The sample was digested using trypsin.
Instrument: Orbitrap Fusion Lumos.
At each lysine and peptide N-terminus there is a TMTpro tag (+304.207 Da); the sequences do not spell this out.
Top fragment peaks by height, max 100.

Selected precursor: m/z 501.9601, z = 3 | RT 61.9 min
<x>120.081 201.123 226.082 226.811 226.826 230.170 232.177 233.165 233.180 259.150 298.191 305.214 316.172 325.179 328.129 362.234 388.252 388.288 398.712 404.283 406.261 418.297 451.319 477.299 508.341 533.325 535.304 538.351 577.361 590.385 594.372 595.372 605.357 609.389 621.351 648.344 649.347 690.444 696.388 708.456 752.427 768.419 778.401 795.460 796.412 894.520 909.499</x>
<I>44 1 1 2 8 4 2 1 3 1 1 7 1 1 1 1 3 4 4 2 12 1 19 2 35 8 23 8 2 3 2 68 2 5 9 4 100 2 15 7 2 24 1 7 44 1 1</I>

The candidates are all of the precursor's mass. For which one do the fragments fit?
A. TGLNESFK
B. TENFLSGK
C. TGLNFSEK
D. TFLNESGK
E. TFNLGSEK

Answer: B

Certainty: confident
Matched peaks: imm F = 120.081, LS internal = 201.123, y3^2 = 298.191, intact tag = 305.214, b1 = 406.261, y1 = 451.319, y2 = 508.341, b2 = 535.304, y3-H2O = 577.361, y3 = 595.372, a3 = 621.351, b3 = 649.347, y4-H2O = 690.444, y4 = 708.456, a4 = 768.419, b4-H2O = 778.401, b4 = 796.412, b5 = 909.499